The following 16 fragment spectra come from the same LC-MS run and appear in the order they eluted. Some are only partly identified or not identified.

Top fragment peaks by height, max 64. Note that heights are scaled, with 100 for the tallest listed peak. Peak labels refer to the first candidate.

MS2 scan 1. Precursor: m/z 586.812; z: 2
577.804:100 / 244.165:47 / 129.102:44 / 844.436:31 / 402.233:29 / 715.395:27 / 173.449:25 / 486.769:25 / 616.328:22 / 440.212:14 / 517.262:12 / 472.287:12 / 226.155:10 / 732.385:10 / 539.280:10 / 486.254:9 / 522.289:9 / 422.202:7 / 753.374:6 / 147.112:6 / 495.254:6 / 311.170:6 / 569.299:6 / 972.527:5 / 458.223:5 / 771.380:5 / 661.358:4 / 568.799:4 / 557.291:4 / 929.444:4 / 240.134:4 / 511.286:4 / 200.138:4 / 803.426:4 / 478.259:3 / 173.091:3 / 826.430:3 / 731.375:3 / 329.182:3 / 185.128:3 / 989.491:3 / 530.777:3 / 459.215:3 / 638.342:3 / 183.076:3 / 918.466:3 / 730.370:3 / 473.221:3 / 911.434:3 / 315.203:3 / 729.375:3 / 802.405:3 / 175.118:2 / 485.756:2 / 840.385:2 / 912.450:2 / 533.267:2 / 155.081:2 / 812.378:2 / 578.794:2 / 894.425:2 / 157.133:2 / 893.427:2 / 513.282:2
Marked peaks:
147.112,y1 +K
244.165,y2 +P
315.203,y3 +A
402.233,y4 +S
517.262,y5 +D
616.328,y6 +V
715.395,y7 +V
844.436,y8 +E
972.527,y9 +K
486.769,y9++
522.289,y10++ +A
329.182,b3 +EAK
458.223,b4 +E
557.291,b5 +V
771.380,b7 +VD
929.444,b9 +SA
129.102,y1-H2O
226.155,y2-H2O
826.430,y8-H2O
478.259,y9-NH3++
513.282,y10-H2O++
183.076,b2-H2O
311.170,b3-H2O
440.212,b4-H2O
539.280,b5-H2O
638.342,b6-H2O
753.374,b7-H2O
911.434,b9-H2O
173.091,a2
577.804,parent-H2O++
200.138,int(AK)
Proposed sequence: EAKEVVDSAPK
How sure: 99%

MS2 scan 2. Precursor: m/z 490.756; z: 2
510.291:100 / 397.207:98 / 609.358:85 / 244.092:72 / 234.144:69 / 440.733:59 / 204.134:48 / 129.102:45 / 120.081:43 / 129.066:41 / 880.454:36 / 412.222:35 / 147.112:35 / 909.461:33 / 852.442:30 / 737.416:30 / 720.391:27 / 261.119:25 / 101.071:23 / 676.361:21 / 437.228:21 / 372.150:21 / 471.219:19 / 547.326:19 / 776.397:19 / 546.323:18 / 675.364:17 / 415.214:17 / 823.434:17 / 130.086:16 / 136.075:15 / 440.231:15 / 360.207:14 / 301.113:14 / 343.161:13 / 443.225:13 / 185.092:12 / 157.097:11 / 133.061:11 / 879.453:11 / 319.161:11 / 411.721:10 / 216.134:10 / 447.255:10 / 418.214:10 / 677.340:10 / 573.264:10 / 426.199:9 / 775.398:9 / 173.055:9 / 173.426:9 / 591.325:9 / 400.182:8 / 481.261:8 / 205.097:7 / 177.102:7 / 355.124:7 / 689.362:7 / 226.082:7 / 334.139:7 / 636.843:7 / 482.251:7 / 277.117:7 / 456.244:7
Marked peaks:
147.112,y1 +K
234.144,y2 +S
397.207,y3 +Y
510.291,y4 +I
609.358,y5 +V
737.416,y6 +Q
852.442,y7 +D
909.461,y8 +G
129.066,b2 +AG
244.092,b3 +D
372.150,b4 +Q
471.219,b5 +V
129.102,y1-H2O
130.086,y1-NH3
216.134,y2-H2O
720.391,y6-NH3
360.207,y6-H2O++
418.214,y7-NH3++
226.082,b3-H2O
355.124,b4-NH3
101.071,a2
443.225,a5
173.055,int(GD)
301.113,int(GDQ)
343.161,int(DQV)
400.182,int(GDQV)
456.244,int(DQVI)
136.075,imm Y
Proposed sequence: AGDQVIYSK
How sure: 99%
Likely co-fragmented peptide: VGFEVKDGK, charge 2, m/z 489.77; its peaks: b2 157.097, y2 204.134, y3 319.161, y4 447.255, y5 546.323, y6 675.364, b7 775.398, y8 879.453

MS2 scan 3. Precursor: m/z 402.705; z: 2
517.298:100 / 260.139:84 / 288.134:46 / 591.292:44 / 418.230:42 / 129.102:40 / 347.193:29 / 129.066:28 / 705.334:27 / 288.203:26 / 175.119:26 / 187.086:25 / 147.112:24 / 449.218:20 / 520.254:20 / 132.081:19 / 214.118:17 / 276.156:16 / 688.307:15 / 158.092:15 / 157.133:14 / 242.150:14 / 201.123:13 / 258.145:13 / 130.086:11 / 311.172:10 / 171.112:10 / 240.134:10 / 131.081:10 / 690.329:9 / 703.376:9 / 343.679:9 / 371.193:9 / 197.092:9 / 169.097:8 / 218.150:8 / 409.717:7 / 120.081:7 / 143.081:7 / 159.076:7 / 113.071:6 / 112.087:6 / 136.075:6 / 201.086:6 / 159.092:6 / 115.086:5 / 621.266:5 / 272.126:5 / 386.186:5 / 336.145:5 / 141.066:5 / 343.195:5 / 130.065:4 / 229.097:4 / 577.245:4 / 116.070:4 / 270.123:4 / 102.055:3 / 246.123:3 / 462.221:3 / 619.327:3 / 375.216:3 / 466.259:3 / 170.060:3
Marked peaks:
175.119,y1 +R
288.203,y2 +L
449.218,y3 +C[+58.0055]
520.254,y4 +A
591.292,y5 +A
705.334,y6 +N
214.118,b2 +VN
158.092,y1-NH3
688.307,y6-NH3
197.092,b2-NH3
112.087,imm R-NH3
Proposed sequence: VNAAC[+58.0055]LR
How sure: 90%
Likely co-fragmented peptide: TWVAAEK, charge 2, m/z 402.72; its peaks: y1 147.112, y2 276.156, b2 288.134, y3 347.193, y4 418.230, y5 517.298, y6 703.376

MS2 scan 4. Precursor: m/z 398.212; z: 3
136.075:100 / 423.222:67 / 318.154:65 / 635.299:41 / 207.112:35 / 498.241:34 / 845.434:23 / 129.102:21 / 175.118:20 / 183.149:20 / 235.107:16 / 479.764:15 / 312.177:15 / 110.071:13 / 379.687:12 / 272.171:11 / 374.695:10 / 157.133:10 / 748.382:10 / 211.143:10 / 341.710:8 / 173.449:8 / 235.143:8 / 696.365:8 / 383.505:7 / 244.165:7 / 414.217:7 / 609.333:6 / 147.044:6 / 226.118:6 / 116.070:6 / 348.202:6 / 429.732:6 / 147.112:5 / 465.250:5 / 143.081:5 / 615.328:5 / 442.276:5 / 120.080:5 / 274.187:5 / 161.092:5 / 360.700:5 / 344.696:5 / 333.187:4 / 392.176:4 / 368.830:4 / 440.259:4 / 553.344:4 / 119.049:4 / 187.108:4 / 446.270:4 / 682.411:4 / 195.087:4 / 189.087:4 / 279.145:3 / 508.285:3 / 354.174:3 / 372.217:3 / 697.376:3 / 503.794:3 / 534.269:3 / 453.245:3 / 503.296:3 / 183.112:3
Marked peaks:
175.118,y1 +R
312.177,y2 +H
498.241,y4 +GE
635.299,y5 +H
318.154,y5++
748.382,y6 +I
374.695,y6++
845.434,y7 +P
423.222,y7++
479.764,y8++ +I
235.107,b2 +YA
414.217,y7-H2O++
207.112,a2
183.149,int(IP-CO)
195.087,int(HG)
211.143,int(IP)
348.202,int(PIH)
534.269,int(PIHGE)
110.071,imm H
136.075,imm Y
Proposed sequence: YAIPIHGEHR
How sure: 99%

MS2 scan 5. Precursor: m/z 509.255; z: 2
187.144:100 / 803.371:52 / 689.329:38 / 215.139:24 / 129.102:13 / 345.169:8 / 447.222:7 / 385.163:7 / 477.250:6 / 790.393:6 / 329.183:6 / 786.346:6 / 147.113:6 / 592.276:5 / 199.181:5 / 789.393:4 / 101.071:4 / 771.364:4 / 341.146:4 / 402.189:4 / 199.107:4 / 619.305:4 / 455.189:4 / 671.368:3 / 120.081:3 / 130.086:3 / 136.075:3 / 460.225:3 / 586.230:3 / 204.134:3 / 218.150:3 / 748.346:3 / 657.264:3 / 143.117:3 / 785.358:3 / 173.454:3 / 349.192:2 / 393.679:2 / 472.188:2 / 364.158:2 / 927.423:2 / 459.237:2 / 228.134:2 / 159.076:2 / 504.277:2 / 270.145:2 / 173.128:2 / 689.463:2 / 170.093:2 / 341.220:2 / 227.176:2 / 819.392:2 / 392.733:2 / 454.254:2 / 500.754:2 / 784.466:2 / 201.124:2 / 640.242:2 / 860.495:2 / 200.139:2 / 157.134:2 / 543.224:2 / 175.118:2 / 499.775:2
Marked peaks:
147.113,y1 +K
218.150,y2 +A
349.192,y3 +M
477.250,y4 +Q
592.276,y5 +D
689.329,y6 +P
345.169,y6++
803.371,y7 +N
402.189,y7++
215.139,b2 +TI
329.183,b3 +N
129.102,y1-H2O
130.086,y1-NH3
200.139,y2-H2O
201.124,y2-NH3
459.237,y4-H2O
460.225,y4-NH3
785.358,y7-H2O
786.346,y7-NH3
393.679,y7-NH3++
187.144,a2
228.134,int(IN)
341.146,int(PDQ)
455.189,int(NPDQ)
472.188,int(PDQM)
543.224,int(PDQMA)
101.071,imm Q
Proposed sequence: TINPDQMAK
How sure: 99%

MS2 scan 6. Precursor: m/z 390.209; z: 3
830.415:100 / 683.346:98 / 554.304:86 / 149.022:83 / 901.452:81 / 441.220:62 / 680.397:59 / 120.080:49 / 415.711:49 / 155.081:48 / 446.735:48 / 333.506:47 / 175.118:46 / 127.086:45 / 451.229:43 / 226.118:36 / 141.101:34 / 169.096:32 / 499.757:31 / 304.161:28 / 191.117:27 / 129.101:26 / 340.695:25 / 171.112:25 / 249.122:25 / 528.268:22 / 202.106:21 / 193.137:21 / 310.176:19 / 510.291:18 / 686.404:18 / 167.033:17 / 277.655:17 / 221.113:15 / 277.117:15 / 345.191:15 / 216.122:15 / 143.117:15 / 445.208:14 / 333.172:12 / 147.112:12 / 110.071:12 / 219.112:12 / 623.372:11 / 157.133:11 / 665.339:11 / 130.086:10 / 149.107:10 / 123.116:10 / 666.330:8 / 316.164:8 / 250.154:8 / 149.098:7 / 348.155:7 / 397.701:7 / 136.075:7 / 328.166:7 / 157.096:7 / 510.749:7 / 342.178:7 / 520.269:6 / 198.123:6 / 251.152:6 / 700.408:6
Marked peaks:
175.118,y1 +R
304.161,y2 +E
441.220,y3 +H
221.113,y3++
554.304,y4 +L
277.655,y4++
683.346,y5 +E
342.178,y5++
830.415,y6 +F
415.711,y6++
901.452,y7 +A
451.229,y7++
499.757,y8++ +P
333.506,y8+++
528.268,y9++ +G
171.112,b2 +IG
665.339,y5-H2O
333.172,y5-H2O++
250.154,b3-H2O
143.117,a2
127.086,int(GP-CO)
141.101,int(PA-CO)
155.081,int(GP)
169.096,int(PA)
191.117,int(AF-CO)
219.112,int(AF)
226.118,int(GPA)
249.122,int(FE-CO)
251.152,int(LH)
277.117,int(FE)
316.164,int(PAF)
348.155,int(AFE)
445.208,int(PAFE)
110.071,imm H
120.080,imm F
Proposed sequence: IGPAFELHER
How sure: 99%

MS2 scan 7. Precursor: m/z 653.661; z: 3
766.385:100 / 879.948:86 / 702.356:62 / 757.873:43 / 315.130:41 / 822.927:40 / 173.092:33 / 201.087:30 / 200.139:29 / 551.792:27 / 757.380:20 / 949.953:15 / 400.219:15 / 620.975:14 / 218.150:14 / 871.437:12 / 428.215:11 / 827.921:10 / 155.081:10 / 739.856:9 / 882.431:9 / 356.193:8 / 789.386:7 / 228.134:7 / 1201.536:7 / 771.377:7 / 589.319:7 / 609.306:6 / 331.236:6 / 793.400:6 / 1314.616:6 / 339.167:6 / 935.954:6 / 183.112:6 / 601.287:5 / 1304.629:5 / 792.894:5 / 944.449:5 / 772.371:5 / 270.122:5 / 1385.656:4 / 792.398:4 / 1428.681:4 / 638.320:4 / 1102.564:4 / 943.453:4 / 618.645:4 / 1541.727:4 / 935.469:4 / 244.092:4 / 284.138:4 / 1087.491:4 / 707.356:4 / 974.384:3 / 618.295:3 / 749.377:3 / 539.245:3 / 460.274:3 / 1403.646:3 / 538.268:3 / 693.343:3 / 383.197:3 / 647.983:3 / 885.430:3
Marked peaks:
218.150,y2 +AK
331.236,y3 +I
460.274,y4 +E
589.319,y5 +E
1102.564,y9
551.792,y9++
609.306,y10++ +D
1304.629,y11 +S
702.356,y12++ +V
766.385,y13++ +Q
822.927,y14++ +I
879.948,y15++ +N
201.087,b2 +AE
315.130,b3 +N
428.215,b4 +I
200.139,y2-H2O
693.343,y12-H2O++
757.380,y13-H2O++
757.873,y13-NH3++
871.437,y15-NH3++
935.469,y16-H2O++
935.954,y16-NH3++
538.268,b5-H2O
539.245,b5-NH3
638.320,b6-NH3
173.092,a2
400.219,a4
647.983,parent-NH3+++
228.134,int(NI)
244.092,int(EN)
356.193,int(NIQ)
Proposed sequence: AENIQVSDERLDEEIAK
How sure: 99%

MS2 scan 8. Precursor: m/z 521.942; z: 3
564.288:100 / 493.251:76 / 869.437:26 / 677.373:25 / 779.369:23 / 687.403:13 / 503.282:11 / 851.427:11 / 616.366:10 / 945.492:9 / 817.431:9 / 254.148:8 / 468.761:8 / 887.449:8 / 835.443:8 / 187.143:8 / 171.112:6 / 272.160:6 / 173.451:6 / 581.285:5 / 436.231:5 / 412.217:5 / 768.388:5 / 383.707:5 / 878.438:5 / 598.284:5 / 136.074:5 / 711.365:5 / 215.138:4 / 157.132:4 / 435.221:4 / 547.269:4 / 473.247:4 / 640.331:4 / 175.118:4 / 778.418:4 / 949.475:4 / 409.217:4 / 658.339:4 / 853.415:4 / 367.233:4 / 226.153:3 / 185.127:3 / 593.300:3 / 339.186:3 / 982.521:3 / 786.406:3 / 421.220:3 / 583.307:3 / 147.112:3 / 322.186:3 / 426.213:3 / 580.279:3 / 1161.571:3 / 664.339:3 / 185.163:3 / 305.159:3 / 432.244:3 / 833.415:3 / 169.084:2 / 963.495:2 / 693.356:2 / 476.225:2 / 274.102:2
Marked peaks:
175.118,y1 +R
322.186,y2 +F
436.231,y3 +N
493.251,y4 +G
564.288,y5 +A
677.373,y6 +L
339.186,y6++
778.418,y7 +T
835.443,y8 +G
963.495,y10 +GA
171.112,b2 +LG
272.160,b3 +T
658.339,b7
786.406,b9 +AG
887.449,b10 +T
305.159,y2-NH3
476.225,y4-NH3
547.269,y5-NH3
817.431,y8-H2O
409.217,y8-H2O++
945.492,y10-H2O
473.247,y10-H2O++
1161.571,y12-H2O
581.285,y12-H2O++
254.148,b3-H2O
367.233,b4-H2O
583.307,b6-H2O
640.331,b7-H2O
711.365,b8-H2O
768.388,b9-H2O
869.437,b10-H2O
982.521,b11-H2O
157.132,int(LA-CO)
185.127,int(LA)
187.143,int(TL-CO)
215.138,int(TL)
274.102,int(SEG)
Proposed sequence: LGTLSEGAGTLAGNFR
How sure: 99%

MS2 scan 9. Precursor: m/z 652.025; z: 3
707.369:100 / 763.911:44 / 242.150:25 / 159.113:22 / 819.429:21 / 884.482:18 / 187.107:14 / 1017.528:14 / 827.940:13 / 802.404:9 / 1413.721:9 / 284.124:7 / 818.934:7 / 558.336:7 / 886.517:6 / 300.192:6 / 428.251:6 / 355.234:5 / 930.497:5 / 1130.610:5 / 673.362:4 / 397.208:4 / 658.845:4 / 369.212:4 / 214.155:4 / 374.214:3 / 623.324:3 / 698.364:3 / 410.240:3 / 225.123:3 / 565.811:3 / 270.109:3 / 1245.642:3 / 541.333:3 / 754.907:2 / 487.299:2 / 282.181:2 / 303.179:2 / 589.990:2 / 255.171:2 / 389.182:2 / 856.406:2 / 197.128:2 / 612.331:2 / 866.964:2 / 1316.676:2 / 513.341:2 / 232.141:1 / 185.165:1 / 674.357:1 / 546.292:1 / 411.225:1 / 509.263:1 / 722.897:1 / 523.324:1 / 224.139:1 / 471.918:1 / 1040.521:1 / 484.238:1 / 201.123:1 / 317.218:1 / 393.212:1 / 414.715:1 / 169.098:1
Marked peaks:
232.141,y2 +GR
303.179,y3 +A
374.214,y4 +A
487.299,y5 +L
558.336,y6 +A
673.362,y7 +D
802.404,y8 +E
930.497,y9 +K
1017.528,y10 +S
1130.610,y11 +I
565.811,y11++
1245.642,y12 +D
623.324,y12++
1316.676,y13 +A
658.845,y13++
1413.721,y14 +P
707.369,y14++
763.911,y15++ +L
827.940,y16++ +Q
884.482,y17++ +I
589.990,y17+++
187.107,b2 +SV
300.192,b3 +I
428.251,b4 +Q
541.333,b5 +L
698.364,y14-H2O++
754.907,y15-H2O++
818.934,y16-H2O++
819.429,y16-NH3++
169.098,b2-H2O
282.181,b3-H2O
410.240,b4-H2O
411.225,b4-NH3
523.324,b5-H2O
159.113,a2
513.341,a5
201.123,int(IS)
214.155,int(IQ-CO)
242.150,int(IQ)
284.124,int(PAD)
355.234,int(IQL)
397.208,int(LPAD)
484.238,int(PADIS)
612.331,int(PADISK)
Proposed sequence: SVIQLPADISKEDALAAGR
How sure: 99%

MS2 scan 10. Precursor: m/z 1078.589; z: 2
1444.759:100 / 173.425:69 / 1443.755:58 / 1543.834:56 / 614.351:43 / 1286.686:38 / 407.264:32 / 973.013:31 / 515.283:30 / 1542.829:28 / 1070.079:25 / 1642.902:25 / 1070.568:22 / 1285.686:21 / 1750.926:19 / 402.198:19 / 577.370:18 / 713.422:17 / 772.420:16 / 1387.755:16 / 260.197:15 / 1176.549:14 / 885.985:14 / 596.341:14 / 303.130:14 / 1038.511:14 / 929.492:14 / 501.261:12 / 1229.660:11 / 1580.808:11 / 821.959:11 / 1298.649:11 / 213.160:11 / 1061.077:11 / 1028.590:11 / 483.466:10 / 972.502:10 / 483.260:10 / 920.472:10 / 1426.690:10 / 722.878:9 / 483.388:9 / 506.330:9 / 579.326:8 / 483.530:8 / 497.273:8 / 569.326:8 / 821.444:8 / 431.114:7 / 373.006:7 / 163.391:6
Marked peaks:
260.197,y2 +LK
407.264,y3 +F
506.330,y4 +V
577.370,y5 +A
1285.686,y13
1443.755,y15 +GT
1542.829,y16 +V
821.444,y17++ +V
972.502,y20++ +SSQ
213.160,b2 +VL
515.283,b5 +SSQ
614.351,b6 +V
713.422,b7 +V
920.472,y19-NH3++
497.273,b5-H2O
596.341,b6-H2O
1070.079,parent-NH3++
303.130,int(SSQ)
402.198,int(SSQV)
1444.759,y15 13C
Proposed sequence: VLSSQVVGTGGSGHEALAVFLK
How sure: 90%

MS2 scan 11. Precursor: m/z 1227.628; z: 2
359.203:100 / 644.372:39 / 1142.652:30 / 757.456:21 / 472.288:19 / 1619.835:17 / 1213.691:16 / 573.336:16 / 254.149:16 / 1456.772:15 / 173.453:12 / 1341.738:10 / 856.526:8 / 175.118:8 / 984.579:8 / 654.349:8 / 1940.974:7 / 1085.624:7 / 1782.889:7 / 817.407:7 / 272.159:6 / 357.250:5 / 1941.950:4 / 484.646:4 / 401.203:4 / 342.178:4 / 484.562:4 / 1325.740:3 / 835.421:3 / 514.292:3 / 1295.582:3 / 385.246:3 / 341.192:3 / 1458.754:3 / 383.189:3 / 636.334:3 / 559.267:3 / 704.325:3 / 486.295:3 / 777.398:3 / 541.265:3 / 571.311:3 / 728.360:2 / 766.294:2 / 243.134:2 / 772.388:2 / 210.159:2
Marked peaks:
175.118,y1 +R
359.203,y3 +PS
472.288,y4 +I
573.336,y5 +T
644.372,y6 +A
757.456,y7 +I
856.526,y8 +V
984.579,y9 +Q
1085.624,y10 +T
1142.652,y11 +G
1213.691,y12 +A
1341.738,y13 +Q
1456.772,y14 +D
1619.835,y15 +Y
1782.889,y16 +Y
1940.974,y18 +GT
272.159,b3 +ASI
385.246,b4 +I
514.292,b5 +E
571.311,b6 +G
835.421,b8 +TY
341.192,y3-H2O
342.178,y3-NH3
254.149,b3-H2O
654.349,b7-H2O
817.407,b8-H2O
1295.582,b12-NH3
357.250,a4
486.295,a5
243.134,int(IE)
401.203,int(IEGT)
Proposed sequence: ASIIEGTYYDQAGTQVIATIPSR
How sure: 99%

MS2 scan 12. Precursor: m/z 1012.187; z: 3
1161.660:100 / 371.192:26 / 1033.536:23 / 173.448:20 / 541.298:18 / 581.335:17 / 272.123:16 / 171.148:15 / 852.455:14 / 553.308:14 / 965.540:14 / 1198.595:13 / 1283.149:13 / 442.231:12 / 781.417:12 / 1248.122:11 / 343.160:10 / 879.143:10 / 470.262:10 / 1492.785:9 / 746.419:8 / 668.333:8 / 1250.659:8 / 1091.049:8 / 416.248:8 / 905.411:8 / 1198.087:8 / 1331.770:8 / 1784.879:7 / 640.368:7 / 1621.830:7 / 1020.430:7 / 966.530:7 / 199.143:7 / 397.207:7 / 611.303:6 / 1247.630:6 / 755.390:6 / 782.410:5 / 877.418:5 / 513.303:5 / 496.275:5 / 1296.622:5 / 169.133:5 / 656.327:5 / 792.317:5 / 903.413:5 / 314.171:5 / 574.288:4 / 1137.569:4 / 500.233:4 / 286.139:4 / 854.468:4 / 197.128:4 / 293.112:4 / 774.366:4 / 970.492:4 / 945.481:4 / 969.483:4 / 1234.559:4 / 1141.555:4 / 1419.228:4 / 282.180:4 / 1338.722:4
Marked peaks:
416.248,y4
553.308,y5 +H
668.333,y6 +D
781.417,y7 +I
852.455,y8 +A
965.540,y9 +I
1161.660,y11 +PV
581.335,y11++
1331.770,y13 +GI
1492.785,y14 +C[+58.0055]
1621.830,y15 +E
1784.879,y16 +Y
1033.536,y19++ +PAL
1091.049,y20++ +D
1198.087,y22++ +DV
1247.630,y23++ +V
1283.149,y24++ +A
199.143,b2 +VV
314.171,b3 +D
371.192,b4 +G
470.262,b5 +V
541.298,b6 +A
640.368,b7 +V
755.390,b8 +D
854.468,b9 +V
969.483,b10 +D
1137.569,b12 +PA
1250.659,b13 +L
171.148,a2
513.303,a6
169.133,int(PV-CO)
197.128,int(PV)
272.123,int(VDG)
282.180,int(PAL)
286.139,int(AVD)
293.112,int(YE)
343.160,int(DGVA)
397.207,int(DPAL)
574.288,int(PALYE)
970.492,b10 13C
1198.595,y22++ 13C
1248.122,y23++ 13C
Proposed sequence: VVDGVAVDVDPALYEC[+58.0055]GIPVIAIDHPTAK
How sure: 90%

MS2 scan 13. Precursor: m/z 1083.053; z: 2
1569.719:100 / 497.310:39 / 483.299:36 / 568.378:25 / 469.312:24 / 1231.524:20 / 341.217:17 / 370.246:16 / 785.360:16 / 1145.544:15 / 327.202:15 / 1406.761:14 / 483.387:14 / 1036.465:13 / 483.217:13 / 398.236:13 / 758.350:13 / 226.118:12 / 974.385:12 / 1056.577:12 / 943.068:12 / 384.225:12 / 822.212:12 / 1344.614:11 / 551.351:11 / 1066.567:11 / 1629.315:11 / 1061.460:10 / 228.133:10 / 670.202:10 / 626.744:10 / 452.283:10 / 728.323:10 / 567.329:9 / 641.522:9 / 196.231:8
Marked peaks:
728.323,y6
974.385,y8 +MD
1231.524,y11 +SAV
1344.614,y12 +I
1569.719,y14 +PQ
785.360,y14++
327.202,b4
497.310,b6 +IG
469.312,a6
228.133,int(VAG)
341.217,int(VAGI)
Proposed sequence: VVAGIGVPQISAVMDC[+58.0055]YSVAK
How sure: 90%

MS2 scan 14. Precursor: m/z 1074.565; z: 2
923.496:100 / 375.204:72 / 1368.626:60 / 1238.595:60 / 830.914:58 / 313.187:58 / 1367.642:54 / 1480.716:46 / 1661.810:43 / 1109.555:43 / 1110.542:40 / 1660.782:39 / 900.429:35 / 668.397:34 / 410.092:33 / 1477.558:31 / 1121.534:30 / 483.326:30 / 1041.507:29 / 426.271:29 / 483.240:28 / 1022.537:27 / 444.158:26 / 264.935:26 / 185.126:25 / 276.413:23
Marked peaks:
923.496,y7
1109.555,y9 +GE
1238.595,y10 +E
1367.642,y11 +E
1480.716,y12 +L
185.126,b2 +IA
313.187,b3 +Q
426.271,b4 +L
668.397,b6 +LE
1022.537,b9-NH3
Proposed sequence: IAQLLELEEGEPVFYIER
How sure: 90%

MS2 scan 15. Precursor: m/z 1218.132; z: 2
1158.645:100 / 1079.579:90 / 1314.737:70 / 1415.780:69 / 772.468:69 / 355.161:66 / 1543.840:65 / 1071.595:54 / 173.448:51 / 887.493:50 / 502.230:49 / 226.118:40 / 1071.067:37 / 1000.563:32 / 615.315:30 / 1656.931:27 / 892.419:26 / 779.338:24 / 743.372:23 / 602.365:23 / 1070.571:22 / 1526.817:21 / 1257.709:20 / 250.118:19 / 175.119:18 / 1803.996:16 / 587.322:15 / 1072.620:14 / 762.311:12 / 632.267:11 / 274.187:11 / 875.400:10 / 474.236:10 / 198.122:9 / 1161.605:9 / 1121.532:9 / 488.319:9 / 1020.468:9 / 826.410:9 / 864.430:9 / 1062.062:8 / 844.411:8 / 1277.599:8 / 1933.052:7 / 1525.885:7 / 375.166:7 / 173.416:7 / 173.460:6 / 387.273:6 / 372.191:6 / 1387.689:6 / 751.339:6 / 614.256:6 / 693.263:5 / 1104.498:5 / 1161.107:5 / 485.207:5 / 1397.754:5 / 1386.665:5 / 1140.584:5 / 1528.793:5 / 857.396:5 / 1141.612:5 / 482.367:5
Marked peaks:
175.119,y1 +R
274.187,y2 +V
387.273,y3 +L
488.319,y4 +T
602.365,y5 +N
772.468,y7 +GL
887.493,y8 +D
1158.645,y11 +SAI
1257.709,y12 +V
1314.737,y13 +G
1415.780,y14 +T
1543.840,y15 +Q
1656.931,y16 +I
1803.996,y17 +F
1933.052,y18 +E
1079.579,y20++ +PQ
1161.107,y21++ +Y
375.166,b3 +NYP
632.267,b5 +QE
779.338,b6 +F
892.419,b7 +I
1020.468,b8 +Q
1121.532,b9 +T
1141.612,y11-NH3
1526.817,y15-NH3
1070.571,y20-H2O++
1071.067,y20-NH3++
614.256,b5-H2O
762.311,b6-NH3
875.400,b7-NH3
1104.498,b9-NH3
250.118,a2
751.339,a6
864.430,a7
198.122,int(PQ-CO)
226.118,int(PQ)
355.161,int(PQE)
502.230,int(PQEF)
615.315,int(PQEFI)
743.372,int(PQEFIQ)
1161.605,y21++ 13C
Proposed sequence: NYPQEFIQTGVSAIDGLNTLVR
How sure: 99%

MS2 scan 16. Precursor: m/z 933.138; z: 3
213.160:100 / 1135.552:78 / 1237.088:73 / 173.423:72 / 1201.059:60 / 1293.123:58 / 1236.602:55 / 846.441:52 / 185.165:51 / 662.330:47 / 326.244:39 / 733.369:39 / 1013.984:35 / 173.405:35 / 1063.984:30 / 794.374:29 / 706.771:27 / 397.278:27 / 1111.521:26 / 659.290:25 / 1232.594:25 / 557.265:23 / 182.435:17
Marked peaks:
1013.984,y17++
1135.552,y20++ +GSV
1201.059,y21++ +M
1236.602,y22++ +A
1293.123,y23++ +I
213.160,b2 +VI
326.244,b3 +I
397.278,b4 +A
185.165,a2
Proposed sequence: VIIAMGSVNDTIEETIDYMLKQGEK
How sure: 60%

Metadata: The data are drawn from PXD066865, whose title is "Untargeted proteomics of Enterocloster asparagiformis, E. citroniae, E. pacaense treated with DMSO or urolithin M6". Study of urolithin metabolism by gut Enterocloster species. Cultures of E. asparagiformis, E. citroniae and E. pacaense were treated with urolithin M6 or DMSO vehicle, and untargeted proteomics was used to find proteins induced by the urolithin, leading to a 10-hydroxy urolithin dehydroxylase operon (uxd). Experimental condition: material: cell lysate; treatment: vehicle (DMSO); time: 4 h. Digestion: trypsin. The experiment used Orbitrap Fusion as its mass spectrometer.